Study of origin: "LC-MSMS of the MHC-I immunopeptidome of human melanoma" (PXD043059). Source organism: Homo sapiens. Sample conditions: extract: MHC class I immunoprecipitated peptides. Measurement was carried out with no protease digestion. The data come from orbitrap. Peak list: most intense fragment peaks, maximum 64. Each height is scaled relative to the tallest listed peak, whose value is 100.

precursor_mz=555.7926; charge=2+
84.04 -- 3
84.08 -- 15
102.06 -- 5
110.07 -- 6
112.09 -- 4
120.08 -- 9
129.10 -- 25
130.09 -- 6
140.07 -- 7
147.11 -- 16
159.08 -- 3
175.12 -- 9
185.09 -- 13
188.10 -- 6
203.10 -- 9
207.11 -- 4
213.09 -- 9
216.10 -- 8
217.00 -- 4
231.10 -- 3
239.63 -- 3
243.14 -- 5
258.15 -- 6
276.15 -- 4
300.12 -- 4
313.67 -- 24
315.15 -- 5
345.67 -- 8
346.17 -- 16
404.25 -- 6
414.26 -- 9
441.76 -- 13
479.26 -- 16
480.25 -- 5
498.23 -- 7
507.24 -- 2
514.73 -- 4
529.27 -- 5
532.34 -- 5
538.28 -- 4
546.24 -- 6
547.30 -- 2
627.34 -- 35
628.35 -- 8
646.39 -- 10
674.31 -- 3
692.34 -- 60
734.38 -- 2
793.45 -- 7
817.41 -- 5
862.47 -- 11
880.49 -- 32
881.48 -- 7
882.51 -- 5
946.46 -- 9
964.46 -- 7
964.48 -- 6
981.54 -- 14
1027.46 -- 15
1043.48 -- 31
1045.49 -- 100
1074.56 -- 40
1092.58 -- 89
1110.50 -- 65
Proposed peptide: ETSFNKKEK (high, 99%)
Modifications: none
Molecular formula: C48H79N13O17
Calculated mass: 1109.5717 Da
Intensity explained: 25%
Bonds covered: 8 of 8
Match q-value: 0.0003
Protein's organism: Homo sapiens
Measured neutral mass: 1109.571 Da
Order not shown by the fragments: none
Marked peaks: {"84.04": "Imm-E-H2O", "84.08": "Imm-K-NH3", "102.06": "a1", "120.08": "Imm-F", "129.10": "y1-H2O", "130.09": "y1-NH3", "147.11": "y1", "203.10": "a2", "213.09": "b2-H2O", "231.10": "b2", "258.15": "y2-H2O", "276.15": "y2", "300.12": "b3-H2O", "404.25": "y3", "532.34": "y4", "646.39": "y5", "793.45": "y6", "817.41": "b7-H2O", "862.47": "y7-H2O", "880.49": "y7", "946.46": "b8-H2O", "964.48": "b8", "981.54": "y8"}